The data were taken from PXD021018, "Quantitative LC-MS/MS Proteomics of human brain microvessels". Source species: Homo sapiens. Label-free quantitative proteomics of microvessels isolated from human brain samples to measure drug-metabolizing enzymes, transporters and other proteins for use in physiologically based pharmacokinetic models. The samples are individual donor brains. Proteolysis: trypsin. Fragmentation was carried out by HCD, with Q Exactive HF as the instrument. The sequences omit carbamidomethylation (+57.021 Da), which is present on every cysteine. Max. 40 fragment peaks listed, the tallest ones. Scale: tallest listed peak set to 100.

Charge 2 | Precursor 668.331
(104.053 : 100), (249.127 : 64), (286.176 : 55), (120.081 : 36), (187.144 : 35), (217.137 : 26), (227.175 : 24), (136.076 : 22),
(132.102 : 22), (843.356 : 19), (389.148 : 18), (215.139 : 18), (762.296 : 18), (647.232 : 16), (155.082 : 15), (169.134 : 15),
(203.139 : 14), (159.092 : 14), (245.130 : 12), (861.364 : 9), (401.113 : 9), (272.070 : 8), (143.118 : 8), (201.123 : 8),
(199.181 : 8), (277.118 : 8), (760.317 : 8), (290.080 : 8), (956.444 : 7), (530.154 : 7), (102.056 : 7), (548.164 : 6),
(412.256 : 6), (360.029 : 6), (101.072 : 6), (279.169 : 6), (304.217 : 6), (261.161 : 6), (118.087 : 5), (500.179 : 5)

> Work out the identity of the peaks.
118.087: y(1) +V
249.127: y(2) +M
215.139: b(2) +TI
762.296: b(6)
861.364: b(7) +V
843.356: b(7)-H2O
956.444: b(8)-H2O
187.144: a(2)
199.181: internal-IL-CO
217.137: internal-LM-CO
227.175: internal-IL
245.130: internal-LM
272.070: internal-EC-H2O
290.080: internal-EC
389.148: internal-CEV
548.164: internal-EECE
102.056: E immonium
104.053: M immonium

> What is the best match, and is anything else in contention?
#1 TIEECEVILMV: 99%

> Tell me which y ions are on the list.
y1 and y2.

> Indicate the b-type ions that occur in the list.
b2, b6 and b7.

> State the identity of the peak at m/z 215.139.
Identity of m/z 215.139: b(2) - the first 2 residues (TI), charge 1+.